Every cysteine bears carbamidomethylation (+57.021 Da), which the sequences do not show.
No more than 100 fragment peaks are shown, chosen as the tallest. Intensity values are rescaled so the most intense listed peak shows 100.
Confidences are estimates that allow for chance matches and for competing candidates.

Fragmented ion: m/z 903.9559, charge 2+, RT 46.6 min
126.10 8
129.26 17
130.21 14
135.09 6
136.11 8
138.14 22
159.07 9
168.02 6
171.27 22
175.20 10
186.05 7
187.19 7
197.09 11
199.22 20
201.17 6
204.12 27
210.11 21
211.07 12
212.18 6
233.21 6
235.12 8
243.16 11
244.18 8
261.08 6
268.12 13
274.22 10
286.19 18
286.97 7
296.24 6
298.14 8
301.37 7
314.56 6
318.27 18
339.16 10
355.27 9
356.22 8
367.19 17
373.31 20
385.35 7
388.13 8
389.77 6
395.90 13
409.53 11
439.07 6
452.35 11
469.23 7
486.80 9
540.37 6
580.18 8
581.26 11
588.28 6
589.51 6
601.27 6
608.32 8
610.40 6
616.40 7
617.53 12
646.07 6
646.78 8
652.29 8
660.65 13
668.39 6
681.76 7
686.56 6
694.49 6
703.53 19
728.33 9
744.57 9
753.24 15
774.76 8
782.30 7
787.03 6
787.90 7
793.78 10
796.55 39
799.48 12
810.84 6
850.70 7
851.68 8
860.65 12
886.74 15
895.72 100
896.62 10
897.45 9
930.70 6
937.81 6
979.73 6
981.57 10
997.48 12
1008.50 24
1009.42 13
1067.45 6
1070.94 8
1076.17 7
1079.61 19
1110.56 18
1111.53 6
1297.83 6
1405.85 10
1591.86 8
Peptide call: KMILEIAPTSDNDFGR
ID confidence: confident, 99%
Alternative assignments: none
Modified residues: none
Bond coverage: 7 of 15
Species: Homo sapiens
Peaks accounted for:
175.20,y1
243.16,b2-NH3
355.27,b3-H2O
373.31,b3
469.23,b4-NH3
540.37,y10 2+
608.32,y5
799.48,b7
896.62,b8
979.73,b9-H2O
997.48,b9
1008.50,y9
1009.42,y9 iso1
1079.61,y10

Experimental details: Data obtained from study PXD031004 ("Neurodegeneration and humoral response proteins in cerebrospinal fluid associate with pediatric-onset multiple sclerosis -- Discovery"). The sample was obtained from Homo sapiens. The sample: material: cerebrospinal fluid; time: first demyelinating attack. The peptides result from digestion with trypsin. Spectrometer: Orbitrap Fusion. MS2 resolution: low (0.5 m/z tolerance).